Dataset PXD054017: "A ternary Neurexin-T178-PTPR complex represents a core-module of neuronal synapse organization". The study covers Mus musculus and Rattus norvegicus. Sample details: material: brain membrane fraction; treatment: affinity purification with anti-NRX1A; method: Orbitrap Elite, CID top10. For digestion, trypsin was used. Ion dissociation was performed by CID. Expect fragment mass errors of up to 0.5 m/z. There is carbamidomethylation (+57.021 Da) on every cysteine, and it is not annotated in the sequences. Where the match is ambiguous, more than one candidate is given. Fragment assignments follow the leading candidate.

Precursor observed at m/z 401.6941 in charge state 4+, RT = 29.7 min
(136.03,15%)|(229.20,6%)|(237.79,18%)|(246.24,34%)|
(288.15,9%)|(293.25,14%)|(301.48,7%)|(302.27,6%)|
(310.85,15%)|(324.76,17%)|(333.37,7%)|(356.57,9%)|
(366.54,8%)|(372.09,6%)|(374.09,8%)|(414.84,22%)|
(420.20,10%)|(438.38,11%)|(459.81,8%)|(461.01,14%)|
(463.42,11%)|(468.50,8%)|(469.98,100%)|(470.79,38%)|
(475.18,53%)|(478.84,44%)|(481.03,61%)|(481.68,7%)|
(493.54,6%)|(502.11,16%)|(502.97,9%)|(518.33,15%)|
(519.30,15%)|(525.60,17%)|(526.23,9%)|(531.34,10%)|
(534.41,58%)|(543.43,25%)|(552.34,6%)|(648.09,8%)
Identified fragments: y4 = 518.33; y5^2+ +M(+15.99) = 333.37; y6^2+ +Y = 414.84; y7^2+ +Q = 478.84; y8^2+ +E = 543.43; y10^3+ +QV = 438.38; y11^3+ +K = 481.03; b3 +YKQ = 420.20; b5^2+ +VE = 324.76; b7^2+ or y7-H2O^2+ = 469.98; imm(Y) = 136.03
Hits:
  YKQVEQYM(+15.99)SFHK (prob. 99%)
PTMs: oxidation on M8
Chemical formula: C73H106N18O21S
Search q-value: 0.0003
Neutral mass: 1602.747 Da